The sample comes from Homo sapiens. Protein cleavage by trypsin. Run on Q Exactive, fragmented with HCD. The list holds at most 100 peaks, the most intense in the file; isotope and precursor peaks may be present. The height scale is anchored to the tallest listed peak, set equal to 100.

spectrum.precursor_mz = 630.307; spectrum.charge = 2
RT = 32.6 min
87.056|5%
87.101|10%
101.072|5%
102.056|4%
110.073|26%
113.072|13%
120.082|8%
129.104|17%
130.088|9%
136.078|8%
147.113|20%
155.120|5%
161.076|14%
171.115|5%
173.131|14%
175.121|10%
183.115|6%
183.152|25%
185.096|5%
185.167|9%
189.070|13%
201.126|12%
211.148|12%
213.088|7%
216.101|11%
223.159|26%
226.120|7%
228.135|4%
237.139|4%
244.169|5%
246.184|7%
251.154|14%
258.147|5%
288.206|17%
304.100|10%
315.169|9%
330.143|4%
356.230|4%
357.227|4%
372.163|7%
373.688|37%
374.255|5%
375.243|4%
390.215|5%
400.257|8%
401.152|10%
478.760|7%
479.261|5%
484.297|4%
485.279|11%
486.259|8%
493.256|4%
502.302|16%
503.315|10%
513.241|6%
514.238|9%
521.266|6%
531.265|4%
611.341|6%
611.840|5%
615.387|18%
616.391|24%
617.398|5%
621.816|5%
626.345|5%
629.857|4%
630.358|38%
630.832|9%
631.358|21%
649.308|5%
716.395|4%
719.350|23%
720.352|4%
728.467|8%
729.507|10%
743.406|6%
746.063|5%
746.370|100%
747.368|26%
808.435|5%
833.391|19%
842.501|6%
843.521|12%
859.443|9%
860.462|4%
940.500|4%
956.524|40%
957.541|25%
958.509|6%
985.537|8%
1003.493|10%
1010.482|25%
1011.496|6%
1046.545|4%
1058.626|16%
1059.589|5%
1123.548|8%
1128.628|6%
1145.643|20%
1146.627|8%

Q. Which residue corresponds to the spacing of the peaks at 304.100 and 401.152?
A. Between the peaks lies a gap of 97.052, matching proline (P), for which the residue mass is 97.053.

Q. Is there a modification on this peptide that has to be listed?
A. No modification to report.

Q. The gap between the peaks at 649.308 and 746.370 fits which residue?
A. The step is 97.062; proline (P) has residue mass 97.053 and matches it.

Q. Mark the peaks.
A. 175.121: y1, 390.215: y3, 649.308: y5, 746.370: y6, 373.688: y6^2, 859.443: y7, 478.760: y8^2, 189.070: b2, 304.100: b3, 401.152: b4, 514.238: b5, 161.076: a2, 101.072: Q immonium, 479.261: y8^2 isotope, 747.368: y6 isotope

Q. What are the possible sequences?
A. GMDPLPQMSQR [near certain, 99%]

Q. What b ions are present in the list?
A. b2, b3, b4 and b5.

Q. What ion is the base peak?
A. m/z 746.370 is due to y6, that is, the last 6 residues (PQMSQR), charge 1+.

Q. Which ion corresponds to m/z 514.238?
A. m/z 514.238: b5, the first 5 residues (GMDPL), charge 1+.

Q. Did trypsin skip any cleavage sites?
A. Missed cleavages: none.